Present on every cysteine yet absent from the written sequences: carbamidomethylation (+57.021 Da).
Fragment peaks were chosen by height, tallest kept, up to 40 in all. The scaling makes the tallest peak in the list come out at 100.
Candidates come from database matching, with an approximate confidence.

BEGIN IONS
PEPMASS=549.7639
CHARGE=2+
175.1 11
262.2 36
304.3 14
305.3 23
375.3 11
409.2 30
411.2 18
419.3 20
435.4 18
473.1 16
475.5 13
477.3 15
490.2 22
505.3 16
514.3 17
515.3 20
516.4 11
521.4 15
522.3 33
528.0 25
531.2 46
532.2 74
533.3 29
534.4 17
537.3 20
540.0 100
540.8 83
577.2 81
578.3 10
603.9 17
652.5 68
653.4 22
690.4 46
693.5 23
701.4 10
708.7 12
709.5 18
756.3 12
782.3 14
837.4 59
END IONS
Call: FNFLSADER
Estimated confidence: confident
Also possible: none
Mods: none | Molecular formula: C49H71N13O16 | Calculated mass: 1097.5142 Da | Backbone bonds with an ion: 6 of 8 | Precursor neutral mass: 1097.513 Da | Residues whose order the peaks leave open: F1-N2, A6-D7
Labelled peaks:
  175.1 y1
  304.3 y2
  490.2 y4
  577.2 y5
  690.4 y6
  837.4 y7
  262.2 b2
  409.2 b3
  522.3 b4
  505.3 b4-NH3
  419.3 y3 or y7++
  578.3 y5 iso1

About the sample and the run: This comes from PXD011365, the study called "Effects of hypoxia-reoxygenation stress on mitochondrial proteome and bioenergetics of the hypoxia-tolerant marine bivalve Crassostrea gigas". Biological source: Magallana gigas. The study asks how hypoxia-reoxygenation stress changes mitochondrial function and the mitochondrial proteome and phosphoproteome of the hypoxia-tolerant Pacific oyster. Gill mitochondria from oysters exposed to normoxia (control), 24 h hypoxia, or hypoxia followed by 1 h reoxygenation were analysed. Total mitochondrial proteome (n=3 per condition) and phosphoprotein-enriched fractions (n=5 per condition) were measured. Protease for the digest: trypsin. Fragment masses are of low resolution, good to about 0.5 m/z.